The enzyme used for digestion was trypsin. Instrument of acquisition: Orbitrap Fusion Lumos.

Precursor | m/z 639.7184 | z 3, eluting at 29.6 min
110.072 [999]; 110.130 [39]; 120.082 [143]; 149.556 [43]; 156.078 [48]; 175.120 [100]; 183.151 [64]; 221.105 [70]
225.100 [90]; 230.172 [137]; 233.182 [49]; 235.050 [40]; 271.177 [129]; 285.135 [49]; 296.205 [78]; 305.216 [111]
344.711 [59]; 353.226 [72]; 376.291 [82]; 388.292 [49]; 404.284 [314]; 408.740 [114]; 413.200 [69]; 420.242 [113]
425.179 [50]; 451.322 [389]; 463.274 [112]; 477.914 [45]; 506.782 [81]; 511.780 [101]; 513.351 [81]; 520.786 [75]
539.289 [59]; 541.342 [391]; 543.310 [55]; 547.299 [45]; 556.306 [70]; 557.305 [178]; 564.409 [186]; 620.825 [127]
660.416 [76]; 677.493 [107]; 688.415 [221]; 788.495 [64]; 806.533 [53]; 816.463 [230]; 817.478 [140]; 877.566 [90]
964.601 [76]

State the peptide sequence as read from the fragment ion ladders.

From precursor m/z 639.7184 and charge 3+, the neutral mass comes to 1916.133 Da.

Reading from the C-terminal end, the y series starts at water plus a proton (19.018):
y1 451.322: +432.304 = K(+304.21)
y2 564.409: +113.087 = L/I
y3 677.493: +113.084 = L/I
y4 806.533: +129.040 = E
y5 877.566: +71.033 = A
y6 964.601: +87.035 = S
Mass difference, last y ion to MH+: 952.54 = a gap, not read here

b ions read from the N-terminal end; the starting point is a proton (1.007):
b1 404.284: +403.277 = V with the terminal +304.21
b2 541.342: +137.058 = H
b3 688.415: +147.073 = F
b4 816.463: +128.048 = Q

Given the precursor mass, the b ion at 816.463 and the y ion at 964.601 break bonds that are 137.08 apart: H

The sequence assigned to this spectrum is [+304.2071]-VHFQHSAELIK[+304.2071], and its computed mass is 1916.113 Da. The steps do not tell L from I, so the letters chosen there are not shown by the ladders.

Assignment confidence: 0.90
Fragment annotation:
m/z 110.072: Imm-H
m/z 120.082: Imm-F
m/z 225.100: HS internal
m/z 271.177: b2++
m/z 285.135: HF internal
m/z 305.216: tag ion
m/z 344.711: b3++
m/z 376.291: a1+
m/z 404.284: b1+
m/z 408.740: b4++
m/z 425.179: HSAE internal
m/z 451.322: y1+
m/z 511.780: b6-H2O++
m/z 513.351: a2+
m/z 520.786: b6++
m/z 541.342: b2+
m/z 547.299: b7-H2O++
m/z 556.306: b7++
m/z 564.409: y2+
m/z 620.825: b8++
m/z 660.416: a3+
m/z 677.493: y3+
m/z 688.415: b3+
m/z 806.533: y4+
m/z 816.463: b4+
m/z 877.566: y5+
m/z 964.601: y6+